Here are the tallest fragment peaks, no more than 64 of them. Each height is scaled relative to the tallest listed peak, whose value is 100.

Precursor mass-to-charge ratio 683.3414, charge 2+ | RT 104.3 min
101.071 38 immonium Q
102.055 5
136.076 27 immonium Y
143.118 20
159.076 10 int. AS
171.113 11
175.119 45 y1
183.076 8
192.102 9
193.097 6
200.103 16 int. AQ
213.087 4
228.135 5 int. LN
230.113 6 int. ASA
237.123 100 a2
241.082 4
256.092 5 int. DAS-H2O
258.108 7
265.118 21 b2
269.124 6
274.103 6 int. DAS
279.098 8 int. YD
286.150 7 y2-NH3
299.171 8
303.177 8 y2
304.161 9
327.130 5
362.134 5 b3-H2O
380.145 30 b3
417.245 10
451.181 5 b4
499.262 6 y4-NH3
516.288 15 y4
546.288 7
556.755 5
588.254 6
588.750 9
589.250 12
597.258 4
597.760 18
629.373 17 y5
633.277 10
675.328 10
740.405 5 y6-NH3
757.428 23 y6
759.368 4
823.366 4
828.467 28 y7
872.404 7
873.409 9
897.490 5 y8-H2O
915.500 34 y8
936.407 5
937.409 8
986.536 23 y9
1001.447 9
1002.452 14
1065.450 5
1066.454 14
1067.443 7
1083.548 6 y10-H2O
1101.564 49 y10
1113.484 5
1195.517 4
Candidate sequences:
1. TYDASAQLNVQR [99%]
Modifications: none
Chemical formula: C57H92N18O21
Mass error: -0.1 ppm
Backbone bonds with an ion: 9 of 11
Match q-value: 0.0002
Measured neutral mass: 1364.668 Da
Likely interfering peptide: VAQENM[Oxidation]EEIER, 2+, precursor 682.31. Ions: 171.113 b2; 299.171 b3; 304.161 y2; 417.245 y3; 546.288 y4; 675.328 y5; 936.407 y7; 1065.450 y8

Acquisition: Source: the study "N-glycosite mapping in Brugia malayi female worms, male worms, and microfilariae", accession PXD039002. The sample was obtained from Brugia malayi. Sample conditions: material: whole worms; time: adult male; treatment: PNGase F deglycosylation in 18O water; extract: total tryptic peptides (no enrichment). Proteins were subjected to digestion with trypsin. Acquisition was done on Q Exactive.